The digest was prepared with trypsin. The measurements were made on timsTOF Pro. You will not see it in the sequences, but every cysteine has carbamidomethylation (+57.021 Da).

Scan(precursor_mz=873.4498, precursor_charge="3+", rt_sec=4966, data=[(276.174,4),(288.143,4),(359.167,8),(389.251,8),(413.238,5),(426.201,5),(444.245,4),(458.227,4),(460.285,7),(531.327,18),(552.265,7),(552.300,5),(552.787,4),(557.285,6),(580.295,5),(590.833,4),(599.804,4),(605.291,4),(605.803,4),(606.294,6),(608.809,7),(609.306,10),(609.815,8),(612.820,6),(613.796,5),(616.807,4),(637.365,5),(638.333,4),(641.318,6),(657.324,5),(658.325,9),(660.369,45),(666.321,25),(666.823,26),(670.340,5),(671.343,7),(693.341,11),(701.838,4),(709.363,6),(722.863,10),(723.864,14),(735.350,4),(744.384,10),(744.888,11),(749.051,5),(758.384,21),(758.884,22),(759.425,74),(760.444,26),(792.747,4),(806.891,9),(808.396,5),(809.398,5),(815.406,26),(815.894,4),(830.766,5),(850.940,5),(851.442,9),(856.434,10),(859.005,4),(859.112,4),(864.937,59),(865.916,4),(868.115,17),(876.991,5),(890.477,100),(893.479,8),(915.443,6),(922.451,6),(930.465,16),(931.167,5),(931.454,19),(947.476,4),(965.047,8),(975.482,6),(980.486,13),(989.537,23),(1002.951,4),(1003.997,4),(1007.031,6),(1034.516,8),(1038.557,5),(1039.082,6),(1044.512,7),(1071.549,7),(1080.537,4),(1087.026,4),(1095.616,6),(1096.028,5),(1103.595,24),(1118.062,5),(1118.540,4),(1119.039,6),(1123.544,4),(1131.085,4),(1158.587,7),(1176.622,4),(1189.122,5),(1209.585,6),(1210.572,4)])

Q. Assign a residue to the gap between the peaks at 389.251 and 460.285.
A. The step is 71.034; alanine (A) has residue mass 71.037 and matches it.

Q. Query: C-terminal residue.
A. R = arginine.

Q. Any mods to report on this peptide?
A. None.

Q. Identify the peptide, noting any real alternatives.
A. IEDSKDDKTALDLANVMVEAATLR
Est. probability: 99%

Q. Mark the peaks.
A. y3 (389.251), ALDL internal (413.238), y4 (460.285), y5 (531.327), b10^2 (552.265), y10^2 (552.300), b11-H2O^2 (599.804), b11^2 (608.809), b11^2 M+1 (609.306), b12-H2O^2 (657.324), y6 (660.369), b12^2 (666.321), b12^2 M+1 (666.823), b13^2 (722.863), b14^2 (758.384), b14^2 M+1 (758.884), y7 (759.425), y22^3 (792.747), b15-NH3^2 (806.891), b15^2 (815.406), b16-NH3^2 (856.434), b16^2 (864.937), y8 (890.477), b17^2 (930.465), y9 (989.537), b19^2 (1044.512), y10 (1103.595), y21^2 (1131.085)